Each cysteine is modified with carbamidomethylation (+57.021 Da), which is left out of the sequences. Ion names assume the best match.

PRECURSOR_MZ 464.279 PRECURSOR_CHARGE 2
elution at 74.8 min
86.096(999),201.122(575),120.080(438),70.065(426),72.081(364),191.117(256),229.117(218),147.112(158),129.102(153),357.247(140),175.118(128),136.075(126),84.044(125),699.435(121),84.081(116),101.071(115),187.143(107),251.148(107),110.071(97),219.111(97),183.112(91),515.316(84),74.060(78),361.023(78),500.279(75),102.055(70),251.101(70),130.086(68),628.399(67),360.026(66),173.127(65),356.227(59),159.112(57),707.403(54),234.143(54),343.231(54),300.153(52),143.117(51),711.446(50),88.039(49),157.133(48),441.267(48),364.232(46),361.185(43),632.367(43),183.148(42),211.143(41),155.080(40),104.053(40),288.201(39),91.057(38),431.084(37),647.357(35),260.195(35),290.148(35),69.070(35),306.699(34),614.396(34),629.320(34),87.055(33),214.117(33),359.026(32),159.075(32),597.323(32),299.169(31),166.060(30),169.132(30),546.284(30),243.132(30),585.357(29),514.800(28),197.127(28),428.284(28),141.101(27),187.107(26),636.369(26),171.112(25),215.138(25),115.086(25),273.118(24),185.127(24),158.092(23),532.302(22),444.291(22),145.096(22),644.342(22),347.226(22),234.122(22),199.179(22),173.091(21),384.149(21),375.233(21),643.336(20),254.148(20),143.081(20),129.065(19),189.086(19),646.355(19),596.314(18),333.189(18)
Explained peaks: L/I immonium = 86.10; a2 = 201.12; P immonium = 70.07; b2 = 229.12; y1 = 147.11; y1-H2O = 129.10; y3 = 357.25; y7 = 699.44; K-NH3 immonium = 84.08; y5 = 515.32; y1-NH3 = 130.09; y6 = 628.40; b3 = 300.15; a1 = 88.04; y2 = 260.20; y4 = 428.28
Putative peptide: DLAISAPLK
Confidence: 99%
Alternatives: -
Calculated monoisotopic mass: 926.5437 Da; Cleavages seen: 7 of 8; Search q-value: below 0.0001; From protein: Metastasis associated 1 family, member 2 (MTA2, A0A671XI21); Order taken from the database: D1-L2

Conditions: The sample was obtained from Sparus aurata. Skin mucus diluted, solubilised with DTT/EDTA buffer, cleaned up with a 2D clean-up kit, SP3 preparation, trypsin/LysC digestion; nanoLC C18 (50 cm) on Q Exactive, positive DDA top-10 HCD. Experimental condition: material: skin mucus; treatment: hypoxia. The peptides come from proteins digested with trypsin. The measurements were made on Q Exactive.